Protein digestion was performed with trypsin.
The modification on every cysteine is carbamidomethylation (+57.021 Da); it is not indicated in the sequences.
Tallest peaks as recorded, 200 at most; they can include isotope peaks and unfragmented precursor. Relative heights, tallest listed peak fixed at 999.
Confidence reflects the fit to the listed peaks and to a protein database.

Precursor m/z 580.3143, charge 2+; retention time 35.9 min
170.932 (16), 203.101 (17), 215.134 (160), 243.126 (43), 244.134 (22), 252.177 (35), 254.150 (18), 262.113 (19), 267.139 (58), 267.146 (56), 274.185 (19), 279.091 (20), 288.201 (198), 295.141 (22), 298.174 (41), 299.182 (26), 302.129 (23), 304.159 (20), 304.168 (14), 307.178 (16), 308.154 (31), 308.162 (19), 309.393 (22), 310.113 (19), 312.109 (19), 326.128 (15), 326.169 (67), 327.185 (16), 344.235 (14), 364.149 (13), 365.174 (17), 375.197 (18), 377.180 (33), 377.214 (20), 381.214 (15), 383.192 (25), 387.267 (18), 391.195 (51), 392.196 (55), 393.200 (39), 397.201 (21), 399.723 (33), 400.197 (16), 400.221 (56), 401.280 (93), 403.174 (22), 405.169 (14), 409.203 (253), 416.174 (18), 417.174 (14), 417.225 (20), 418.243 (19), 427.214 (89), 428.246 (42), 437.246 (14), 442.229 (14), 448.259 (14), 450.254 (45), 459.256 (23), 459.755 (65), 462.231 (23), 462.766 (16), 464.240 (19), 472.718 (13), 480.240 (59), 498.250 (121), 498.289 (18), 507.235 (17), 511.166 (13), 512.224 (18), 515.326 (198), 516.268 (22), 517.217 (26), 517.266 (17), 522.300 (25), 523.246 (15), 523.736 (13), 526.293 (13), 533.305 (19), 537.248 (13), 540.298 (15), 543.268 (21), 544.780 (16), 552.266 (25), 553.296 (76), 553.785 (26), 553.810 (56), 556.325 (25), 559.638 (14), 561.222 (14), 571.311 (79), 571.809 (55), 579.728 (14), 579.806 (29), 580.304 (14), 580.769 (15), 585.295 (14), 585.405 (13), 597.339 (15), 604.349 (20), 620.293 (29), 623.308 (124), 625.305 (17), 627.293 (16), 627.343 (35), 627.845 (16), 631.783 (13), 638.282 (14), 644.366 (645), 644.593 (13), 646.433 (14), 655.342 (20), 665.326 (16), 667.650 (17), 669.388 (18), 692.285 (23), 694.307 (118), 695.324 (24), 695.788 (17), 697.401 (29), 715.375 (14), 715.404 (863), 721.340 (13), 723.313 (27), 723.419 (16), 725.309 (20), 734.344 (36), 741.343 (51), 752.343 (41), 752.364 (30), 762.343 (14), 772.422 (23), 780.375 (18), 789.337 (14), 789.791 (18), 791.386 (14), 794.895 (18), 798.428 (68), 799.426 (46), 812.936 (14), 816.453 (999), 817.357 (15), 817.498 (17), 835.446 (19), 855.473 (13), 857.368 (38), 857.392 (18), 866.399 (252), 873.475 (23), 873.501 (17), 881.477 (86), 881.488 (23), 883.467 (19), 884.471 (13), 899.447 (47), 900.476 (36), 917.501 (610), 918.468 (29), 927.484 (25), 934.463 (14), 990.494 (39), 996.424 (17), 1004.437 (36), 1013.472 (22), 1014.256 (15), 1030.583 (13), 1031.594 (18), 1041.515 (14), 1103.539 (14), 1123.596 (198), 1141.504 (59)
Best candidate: ELTTAENILR (confidence 99%)
Calculated monoisotopic mass: 1158.6245 Da
Cleavages seen: 8 of 9
Measured neutral mass: 1158.614 Da
Order taken from the database: L9-R10
Explained peaks: 816.453 y7, 715.404 y6, 644.366 y5, 917.501 y8, 288.201 y2, 515.326 y4, 215.134 a2, 498.250 b5-H2O, 401.280 y3, 427.214 b4-H2O, 571.311 parent-H2O 2+, 798.428 y7-H2O, 326.169 b3-H2O, 400.221 y7-NH3 2+, 571.809 parent-H2O 2+ 13C, 741.343 b7-H2O, 799.426 y7-H2O 13C, 450.254 y8-H2O 2+, 900.476 y8-NH3, 627.343 y5-NH3, 399.723 y7-H2O 2+, 697.401 y6-H2O, 459.256 y8 2+, 516.268 b5, 416.174 internal-TAEN, 203.101 internal-TT, 627.293 b6-H2O, 1030.583 y9